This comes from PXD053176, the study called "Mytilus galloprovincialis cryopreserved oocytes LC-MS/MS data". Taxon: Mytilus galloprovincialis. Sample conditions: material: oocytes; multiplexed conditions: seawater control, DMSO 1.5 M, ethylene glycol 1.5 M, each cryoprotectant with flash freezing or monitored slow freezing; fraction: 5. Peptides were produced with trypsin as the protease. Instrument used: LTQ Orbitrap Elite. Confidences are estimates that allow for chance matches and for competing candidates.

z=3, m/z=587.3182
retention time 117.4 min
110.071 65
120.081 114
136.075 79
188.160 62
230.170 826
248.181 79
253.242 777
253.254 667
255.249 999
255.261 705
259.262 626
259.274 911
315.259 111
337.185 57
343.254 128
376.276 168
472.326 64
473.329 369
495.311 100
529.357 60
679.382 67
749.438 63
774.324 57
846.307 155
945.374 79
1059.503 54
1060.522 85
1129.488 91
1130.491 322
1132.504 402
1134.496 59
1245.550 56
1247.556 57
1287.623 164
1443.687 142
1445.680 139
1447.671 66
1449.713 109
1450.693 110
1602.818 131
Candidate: (tmt)-LVSYGIAGC(cam)DPK(tmt) and a sodium ion in place of a proton (+21.982 Da), position not fixed by the fragments, 40%
Peak annotations: immonium Y = 136.075 | cleaved tag = 230.170 | a1 = 315.259 | b1 = 343.254 | y1 = 376.276 | y2 = 473.329 | b3 = 529.357 | b5 = 749.438 | b10 = 1287.623